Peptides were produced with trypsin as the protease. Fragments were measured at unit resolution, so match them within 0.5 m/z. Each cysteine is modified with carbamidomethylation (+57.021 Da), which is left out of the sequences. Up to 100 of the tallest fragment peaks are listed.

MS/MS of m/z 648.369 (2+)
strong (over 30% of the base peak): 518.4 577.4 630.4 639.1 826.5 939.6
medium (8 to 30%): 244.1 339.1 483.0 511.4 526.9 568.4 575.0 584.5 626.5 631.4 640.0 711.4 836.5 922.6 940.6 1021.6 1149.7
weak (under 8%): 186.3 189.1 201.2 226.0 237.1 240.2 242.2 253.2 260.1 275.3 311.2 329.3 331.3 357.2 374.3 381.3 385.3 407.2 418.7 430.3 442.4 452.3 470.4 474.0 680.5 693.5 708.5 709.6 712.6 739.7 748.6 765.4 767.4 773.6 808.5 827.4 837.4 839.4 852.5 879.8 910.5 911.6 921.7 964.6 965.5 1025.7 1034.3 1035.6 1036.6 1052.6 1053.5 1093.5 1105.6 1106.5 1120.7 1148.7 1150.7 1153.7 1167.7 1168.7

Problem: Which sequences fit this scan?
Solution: AATIIDAEHVKK
Probability: 0.99

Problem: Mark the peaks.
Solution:
275.3	y2
374.3	y3
511.4	y4
711.4	y6
826.5	y7
939.6	y8
1052.6	y9
526.9	y9^2
577.4	y10^2
244.1	b3
357.2	b4
470.4	b5
922.6	b9
1021.6	b10
1149.7	b11
693.5	y6-H2O
808.5	y7-H2O
1035.6	y9-NH3
339.1	b4-H2O
452.3	b5-H2O
767.4	b8-H2O
329.3	a4
442.4	a5
639.1	prec-H2O^2
712.6	y6 M+1
827.4	y7 M+1
940.6	y8 M+1
1053.5	y9 M+1
1150.7	b11 M+1

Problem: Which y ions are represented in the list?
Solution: y2, y3, y4, y6, y7, y8, y9 and y10.

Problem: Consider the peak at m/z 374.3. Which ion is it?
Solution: The peak at m/z 374.3 is assigned to y3, which represents the last 3 residues (VKK), charge 1+.